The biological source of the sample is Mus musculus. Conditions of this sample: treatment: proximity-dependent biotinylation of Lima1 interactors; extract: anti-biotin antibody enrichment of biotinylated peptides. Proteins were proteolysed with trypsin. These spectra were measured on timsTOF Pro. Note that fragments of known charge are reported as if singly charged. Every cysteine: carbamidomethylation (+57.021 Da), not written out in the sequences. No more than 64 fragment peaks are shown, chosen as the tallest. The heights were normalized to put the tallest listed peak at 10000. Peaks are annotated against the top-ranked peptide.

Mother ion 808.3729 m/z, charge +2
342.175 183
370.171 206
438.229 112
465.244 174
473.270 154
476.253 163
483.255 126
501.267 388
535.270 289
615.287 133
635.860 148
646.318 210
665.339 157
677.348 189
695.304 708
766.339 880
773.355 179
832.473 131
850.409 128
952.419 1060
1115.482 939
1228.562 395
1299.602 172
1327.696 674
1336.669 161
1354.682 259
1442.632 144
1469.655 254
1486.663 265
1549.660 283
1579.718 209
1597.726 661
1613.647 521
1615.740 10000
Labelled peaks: b5-H2O = 370.171 | a6 = 473.270 | b6-H2O = 483.255 | b6 = 501.267 | y5 = 535.270 | b7-H2O = 646.318 | y6 = 695.304 | y7 = 766.339 | b8 = 850.409 | y8 = 952.419 | y9 = 1115.482 | y10 = 1228.562 | y11 = 1299.602 | parent = 1615.740
Best candidate: AGSTALYWACHGGHK
Chance of being right: 99%
Elemental formula: C71H102N22O20S; Calculated monoisotopic mass: 1614.7361 Da; Error: -3.0 ppm; Cleavages seen: 7 of 14; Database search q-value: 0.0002; Protein's organism: Mus musculus; Measured neutral mass: 1614.731 Da; Stretches of unproven order: A1-T4, H11-K15